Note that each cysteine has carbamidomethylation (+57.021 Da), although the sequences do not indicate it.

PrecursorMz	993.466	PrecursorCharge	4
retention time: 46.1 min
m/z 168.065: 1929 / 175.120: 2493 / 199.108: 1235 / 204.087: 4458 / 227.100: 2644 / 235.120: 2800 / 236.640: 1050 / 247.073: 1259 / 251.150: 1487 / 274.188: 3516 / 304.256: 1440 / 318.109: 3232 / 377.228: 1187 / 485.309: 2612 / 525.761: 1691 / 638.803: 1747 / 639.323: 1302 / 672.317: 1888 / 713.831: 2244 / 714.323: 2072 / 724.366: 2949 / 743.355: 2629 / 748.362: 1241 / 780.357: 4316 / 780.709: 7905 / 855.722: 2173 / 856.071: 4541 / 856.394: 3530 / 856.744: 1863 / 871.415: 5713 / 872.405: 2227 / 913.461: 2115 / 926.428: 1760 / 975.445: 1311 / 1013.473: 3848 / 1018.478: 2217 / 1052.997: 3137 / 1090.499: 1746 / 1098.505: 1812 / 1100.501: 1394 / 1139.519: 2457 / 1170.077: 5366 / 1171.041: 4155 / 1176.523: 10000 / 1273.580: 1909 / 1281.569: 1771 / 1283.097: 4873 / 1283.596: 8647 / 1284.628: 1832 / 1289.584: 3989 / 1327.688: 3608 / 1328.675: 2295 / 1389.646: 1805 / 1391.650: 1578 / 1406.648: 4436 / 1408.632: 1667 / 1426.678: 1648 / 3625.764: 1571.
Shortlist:
  KEIDDAAQFATTDPEPHLEELGHHIYSSDSSFEVR | 90%
Share of listed intensity explained: 56% | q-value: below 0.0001 | Protein: Pyruvate dehydrogenase E1 component subunit alpha, testis-specific form, mitochondrial (PDHA2, P29803) | Neutral mass: 3969.835 Da | Order not fixed by the main ion series: E2-A6, A10-D13, P14-E15, P16-H17, L18-H23, S28-D29, S30-E33
Peak identities:
m/z 168.065: 1929 (?) / 175.120: 2493 (y(1)) / 199.108: 1235 (int(PE-CO)) / 204.087: 4458 (?) / 227.100: 2644 (int(PE)) / 235.120: 2800 (b(4)-NH3++) / 236.640: 1050 (?) / 247.073: 1259 (?) / 251.150: 1487 (int(HL)) / 274.188: 3516 (y(2)) / 304.256: 1440 (?) / 318.109: 3232 (?) / 377.228: 1187 (?) / 485.309: 2612 (?) / 525.761: 1691 (?) / 638.803: 1747 (?) / 639.323: 1302 (?) / 672.317: 1888 (b(6)) / 713.831: 2244 (y(12)++) / 714.323: 2072 (?) / 724.366: 2949 (y(6)) / 743.355: 2629 (b(7)) / 748.362: 1241 (?) / 780.357: 4316 (?) / 780.709: 7905 (?) / 855.722: 2173 (y(22)+++) / 856.071: 4541 (?) / 856.394: 3530 (b(16)-H2O++) / 856.744: 1863 (?) / 871.415: 5713 (b(8)) / 872.405: 2227 (?) / 913.461: 2115 (?) / 926.428: 1760 (y(8)) / 975.445: 1311 (?) / 1013.473: 3848 (y(9)) / 1018.478: 2217 (b(9)) / 1052.997: 3137 (y(18)++) / 1090.499: 1746 (?) / 1098.505: 1812 (?) / 1100.501: 1394 (y(29)+++) / 1139.519: 2457 (?) / 1170.077: 5366 (y(20)++) / 1171.041: 4155 (?) / 1176.523: 10000 (y(10)) / 1273.580: 1909 (?) / 1281.569: 1771 (y(34)+++) / 1283.097: 4873 (y(22)++) / 1283.596: 8647 (y(22)++ 13C) / 1284.628: 1832 (?) / 1289.584: 3989 (y(11)) / 1327.688: 3608 (?) / 1328.675: 2295 (?) / 1389.646: 1805 (b(25)-NH3++) / 1391.650: 1578 (?) / 1406.648: 4436 (b(13)) / 1408.632: 1667 (y(12)-H2O) / 1426.678: 1648 (y(12)) / 3625.764: 1571 (?).

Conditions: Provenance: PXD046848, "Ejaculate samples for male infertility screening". Species of origin: Homo sapiens. Sample conditions: material: spermatozoa; clinical group: healthy normozoospermic fertile. Proteolytic enzyme: trypsin. The spectra were recorded on Q Exactive HF.